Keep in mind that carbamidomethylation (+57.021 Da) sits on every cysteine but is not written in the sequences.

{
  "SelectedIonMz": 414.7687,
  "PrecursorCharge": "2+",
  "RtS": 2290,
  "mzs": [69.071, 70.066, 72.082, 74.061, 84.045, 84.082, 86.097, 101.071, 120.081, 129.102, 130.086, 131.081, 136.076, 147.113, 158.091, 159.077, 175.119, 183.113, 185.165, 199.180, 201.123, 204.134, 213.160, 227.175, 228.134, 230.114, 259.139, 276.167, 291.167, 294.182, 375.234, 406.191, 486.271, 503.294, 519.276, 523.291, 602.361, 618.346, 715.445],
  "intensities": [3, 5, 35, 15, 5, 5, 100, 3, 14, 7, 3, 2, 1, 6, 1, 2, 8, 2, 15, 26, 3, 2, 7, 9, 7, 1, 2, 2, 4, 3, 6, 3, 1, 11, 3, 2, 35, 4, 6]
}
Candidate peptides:
* IIVQVTR, 0.99
Modifications: none | Calculated mass: 827.5229 Da | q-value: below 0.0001 | Measured neutral mass: 827.523 Da | Order not fixed by the main ion series: none
Assigned peaks:
86.097 immonium L/I
602.361 y5
72.082 immonium V
199.180 a2
185.165 int. IV-CO
74.061 immonium T
503.294 y4
227.175 b2
175.119 y1
228.134 int. VQ
213.160 int. IV
375.234 y3
715.445 y6
84.045 immonium Q-NH3
201.123 int. VT
101.071 immonium Q
183.113 int. VT-H2O
259.139 y2-NH3
276.167 y2
158.091 y1-NH3
486.271 y4-NH3

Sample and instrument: This one is from Arabidopsis thaliana. Proteins were subjected to digestion with trypsin. Acquisition instrument: Q Exactive.